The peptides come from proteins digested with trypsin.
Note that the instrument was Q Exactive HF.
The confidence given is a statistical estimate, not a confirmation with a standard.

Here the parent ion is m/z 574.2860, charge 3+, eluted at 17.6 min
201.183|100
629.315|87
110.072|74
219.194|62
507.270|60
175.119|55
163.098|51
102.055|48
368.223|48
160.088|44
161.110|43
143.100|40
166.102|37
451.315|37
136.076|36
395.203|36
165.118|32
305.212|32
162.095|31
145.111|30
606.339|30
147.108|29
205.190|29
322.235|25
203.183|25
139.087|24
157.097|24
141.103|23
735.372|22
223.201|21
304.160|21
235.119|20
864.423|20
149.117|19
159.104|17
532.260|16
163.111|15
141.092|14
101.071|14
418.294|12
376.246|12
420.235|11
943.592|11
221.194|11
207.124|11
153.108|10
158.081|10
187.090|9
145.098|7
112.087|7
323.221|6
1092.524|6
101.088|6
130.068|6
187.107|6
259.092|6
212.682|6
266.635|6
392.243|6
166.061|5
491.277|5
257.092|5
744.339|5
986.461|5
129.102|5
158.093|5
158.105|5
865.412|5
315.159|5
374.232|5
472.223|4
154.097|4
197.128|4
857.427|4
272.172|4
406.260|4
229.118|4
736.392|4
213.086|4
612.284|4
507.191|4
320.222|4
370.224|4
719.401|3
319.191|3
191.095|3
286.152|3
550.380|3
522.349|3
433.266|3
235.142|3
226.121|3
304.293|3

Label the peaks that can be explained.
175.119 = y(1) +R | 395.203 = y(3) +GY | 532.260 = y(4) +H | 266.635 = y(4)^2 | 629.315 = y(5) +P | 315.159 = y(5)^2 | 744.339 = y(6) +D | 857.427 = y(7) +L | 986.461 = y(8) +E | 392.243 = b(1) +(+304.21)-S | 507.270 = b(2) +D | 606.339 = b(3) +V | 735.372 = b(4) +E | 864.423 = b(5) +E | 1092.524 = b(7) +LD | 158.093 = y(1)-NH3 | 612.284 = y(5)-NH3 | 102.055 = immonium E | 110.072 = immonium H | 112.087 = immonium R-NH3 | 136.076 = immonium Y | 305.212 = intact tag

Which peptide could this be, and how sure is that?
(+304.21)-SDVEELDPHGYR 99%

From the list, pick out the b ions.
b1, b2, b3, b4, b5 and b7.